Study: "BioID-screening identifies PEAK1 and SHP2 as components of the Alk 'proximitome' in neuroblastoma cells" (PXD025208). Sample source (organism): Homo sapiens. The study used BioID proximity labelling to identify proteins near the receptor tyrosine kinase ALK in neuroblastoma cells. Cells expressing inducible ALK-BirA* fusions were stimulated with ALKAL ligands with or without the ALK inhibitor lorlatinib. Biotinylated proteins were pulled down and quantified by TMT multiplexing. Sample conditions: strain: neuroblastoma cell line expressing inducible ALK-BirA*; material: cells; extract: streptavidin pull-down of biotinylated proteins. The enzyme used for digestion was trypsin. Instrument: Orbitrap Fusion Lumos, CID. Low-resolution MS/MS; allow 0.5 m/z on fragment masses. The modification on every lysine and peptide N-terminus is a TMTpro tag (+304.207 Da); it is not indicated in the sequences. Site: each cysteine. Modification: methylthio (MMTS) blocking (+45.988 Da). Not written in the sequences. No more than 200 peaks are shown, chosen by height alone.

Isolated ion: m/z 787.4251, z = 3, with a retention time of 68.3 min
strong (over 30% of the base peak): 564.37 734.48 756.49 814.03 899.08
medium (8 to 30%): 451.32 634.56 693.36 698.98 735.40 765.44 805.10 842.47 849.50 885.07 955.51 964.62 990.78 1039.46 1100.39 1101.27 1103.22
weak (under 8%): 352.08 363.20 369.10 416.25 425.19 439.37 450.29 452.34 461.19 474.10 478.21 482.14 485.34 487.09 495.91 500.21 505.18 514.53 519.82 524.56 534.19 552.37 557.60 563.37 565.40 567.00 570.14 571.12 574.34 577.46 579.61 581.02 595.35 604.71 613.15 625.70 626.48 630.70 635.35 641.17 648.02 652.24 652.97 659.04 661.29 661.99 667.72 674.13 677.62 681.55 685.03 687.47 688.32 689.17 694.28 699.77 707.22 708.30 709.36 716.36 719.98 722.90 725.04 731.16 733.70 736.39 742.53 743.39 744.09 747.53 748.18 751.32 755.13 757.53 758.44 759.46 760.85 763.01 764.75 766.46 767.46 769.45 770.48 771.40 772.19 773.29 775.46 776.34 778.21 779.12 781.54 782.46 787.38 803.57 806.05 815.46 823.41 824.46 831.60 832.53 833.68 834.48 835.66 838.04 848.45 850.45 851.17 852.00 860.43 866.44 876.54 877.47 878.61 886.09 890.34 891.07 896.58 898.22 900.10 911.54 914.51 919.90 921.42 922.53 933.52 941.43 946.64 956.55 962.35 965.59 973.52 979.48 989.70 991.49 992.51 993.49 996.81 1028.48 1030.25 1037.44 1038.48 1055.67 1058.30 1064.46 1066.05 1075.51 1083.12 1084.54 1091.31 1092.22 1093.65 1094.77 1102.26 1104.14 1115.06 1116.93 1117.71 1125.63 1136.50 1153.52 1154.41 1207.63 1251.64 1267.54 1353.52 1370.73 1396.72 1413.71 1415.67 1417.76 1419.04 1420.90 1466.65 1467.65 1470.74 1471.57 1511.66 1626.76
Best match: RGPCIIYNEDN(+0.98)GIIK
Confidence in the match: 99%
Mass error: +0.4 ppm
Explained intensity: 51%
Bonds covered: 10 of 14
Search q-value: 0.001
From protein: Large ribosomal subunit protein uL4 (RPL4, P36578)
Position in protein: 205-219
Organism: Homo sapiens
Observed mass: 2359.253 Da
Order taken from the database: R1-I5
Peaks accounted for:
| m/z | ion |
|---|---|
| 451.32 | y1 |
| 564.37 | y2 |
| 734.48 | y4 |
| 849.50 | y5 |
| 964.62 | y6 |
| 1093.65 | y7 |
| 1207.63 | y8 |
| 877.47 | b5 |
| 495.91 | b6^2+ |
| 1153.52 | b7 |
| 577.46 | b7^2+ |
| 634.56 | b8^2+ |
| 698.98 | b9^2+ |
| 756.49 | b10^2+ |
| 1626.76 | b11 |
| 814.03 | b11^2+ |
| 842.47 | b12^2+ |
| 899.08 | b13^2+ |
| 955.51 | b14^2+ |
| 831.60 | y5-H2O |
| 973.52 | b6-NH3 |
| 805.10 | b11-H2O^2+ |
| 452.34 | y1 13C |
| 565.40 | y2 13C |
| 735.40 | y4 13C |
| 832.53 | y5-H2O 13C |
| 850.45 | y5 13C |
| 878.61 | b5 13C |
| 965.59 | y6 13C |
| 1154.41 | b7 13C |